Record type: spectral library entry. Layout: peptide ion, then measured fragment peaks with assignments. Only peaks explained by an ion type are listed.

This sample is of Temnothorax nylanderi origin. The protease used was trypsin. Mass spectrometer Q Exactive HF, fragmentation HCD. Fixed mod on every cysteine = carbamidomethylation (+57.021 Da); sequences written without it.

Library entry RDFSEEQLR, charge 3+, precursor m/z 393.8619
[158.09, 18] y1-NH3
[175.12, 87] y1
[217.08, 12] int SE
[272.14, 100] b2
[288.20, 48] y2
[391.21, 26] a3
[399.24, 27] y3-NH3
[416.26, 53] y3
[419.21, 46] b3
[527.29, 23] y4-H2O
[545.30, 98] y4
[635.28, 51] b5
Posterior probability: 0.90